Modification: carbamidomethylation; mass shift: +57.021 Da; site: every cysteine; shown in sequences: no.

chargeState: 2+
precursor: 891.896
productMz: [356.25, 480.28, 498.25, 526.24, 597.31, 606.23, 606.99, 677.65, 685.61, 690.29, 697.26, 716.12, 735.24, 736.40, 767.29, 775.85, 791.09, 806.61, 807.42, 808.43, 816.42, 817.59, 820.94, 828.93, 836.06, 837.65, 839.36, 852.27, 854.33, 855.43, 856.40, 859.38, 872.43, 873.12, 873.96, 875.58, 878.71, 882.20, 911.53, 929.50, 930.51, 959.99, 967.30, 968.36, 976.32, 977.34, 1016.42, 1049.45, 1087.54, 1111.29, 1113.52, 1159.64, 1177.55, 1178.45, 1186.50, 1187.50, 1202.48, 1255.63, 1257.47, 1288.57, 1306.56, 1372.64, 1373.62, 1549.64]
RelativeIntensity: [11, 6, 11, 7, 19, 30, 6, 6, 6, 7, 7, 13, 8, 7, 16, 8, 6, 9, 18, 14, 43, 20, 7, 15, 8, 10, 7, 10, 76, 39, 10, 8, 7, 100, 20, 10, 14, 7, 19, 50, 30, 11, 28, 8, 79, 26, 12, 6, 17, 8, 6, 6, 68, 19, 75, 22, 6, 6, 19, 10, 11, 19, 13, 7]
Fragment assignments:
* 606.23 = b5
* 767.29 = y7
* 816.42 = b7
* 817.59 = b7 iso1
* 854.33 = y8
* 855.43 = y8 iso1
* 911.53 = b8-H2O
* 929.50 = b8
* 930.51 = b8 iso1
* 967.30 = y9
* 968.36 = y9 iso1
* 1016.42 = b9
* 1113.52 = b10-NH3
* 1159.64 = y11-H2O
* 1177.55 = y11
* 1178.45 = y11 iso1
* 1288.57 = b12
* 1306.56 = y12
* 1549.64 = b14
Assignment: YSPEEPIISNASCTTN
Conf.: 90%
Lower-ranked matches: -
PTMs: only the fixed ones
Theoretical neutral mass: 1781.7778 Da
Matched intensity: 41%
Backbone bonds with an ion: 7 of 15
Protein match: Glyceraldehyde-3-phosphate dehydrogenase (KP509_21G047500, A0A8T2SCQ6)
Location: 217-232
Neutral mass: 1781.777 Da
Termini: one end was not made by the enzyme

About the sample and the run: Biological source: Ceratopteris richardii. Sample details: run type: fraction series; material: frond extract; extract: native extract, size exclusion chromatography. Digestion: trypsin. Spectra from Orbitrap Fusion. Fragment m/z values are accurate only to about 0.5.